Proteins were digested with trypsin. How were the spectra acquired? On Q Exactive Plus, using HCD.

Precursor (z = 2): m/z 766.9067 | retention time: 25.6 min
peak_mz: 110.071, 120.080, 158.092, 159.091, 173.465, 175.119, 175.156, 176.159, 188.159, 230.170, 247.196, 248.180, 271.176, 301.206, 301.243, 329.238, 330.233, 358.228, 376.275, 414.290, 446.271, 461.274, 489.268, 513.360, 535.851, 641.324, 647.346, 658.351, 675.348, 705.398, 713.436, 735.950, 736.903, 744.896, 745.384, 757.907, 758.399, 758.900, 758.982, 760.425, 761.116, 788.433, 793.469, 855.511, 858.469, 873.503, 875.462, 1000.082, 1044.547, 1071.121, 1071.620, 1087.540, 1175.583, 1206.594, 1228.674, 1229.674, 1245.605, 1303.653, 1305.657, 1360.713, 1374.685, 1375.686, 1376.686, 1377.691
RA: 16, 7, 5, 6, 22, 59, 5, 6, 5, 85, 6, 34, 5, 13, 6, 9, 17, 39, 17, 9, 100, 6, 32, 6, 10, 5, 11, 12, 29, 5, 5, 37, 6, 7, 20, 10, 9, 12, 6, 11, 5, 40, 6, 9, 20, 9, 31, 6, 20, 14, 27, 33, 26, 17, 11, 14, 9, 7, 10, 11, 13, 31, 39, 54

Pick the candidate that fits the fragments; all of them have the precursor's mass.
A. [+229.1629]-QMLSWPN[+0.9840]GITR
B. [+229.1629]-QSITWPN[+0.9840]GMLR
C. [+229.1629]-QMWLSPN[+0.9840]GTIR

It is C, [+229.1629]-QMWLSPN[+0.9840]GTIR. Match counts for b and y ions: 9 for A, 4 for B and 14 for C.

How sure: near certain, 99%
Fragment ions: {"y4": 446.27, "tag ion": 230.17, "y1": 175.12, "b4": 788.43, "b1": 358.23, "b7": 1087.54, "b2": 489.27, "b5": 875.46, "b3": 675.35, "y10": 1175.58, "y7": 745.38, "y8": 858.47, "y9": 1044.55, "a1": 330.23, "y6": 658.35, "precursor-17^2 isotope": 758.90, "a3": 647.35, "precursor-18^2": 757.91, "precursor-17^2": 758.40, "b9": 1245.61, "immonium W": 159.09, "a2": 461.27, "y1-17": 158.09, "y6-17": 641.32, "y2-17": 271.18}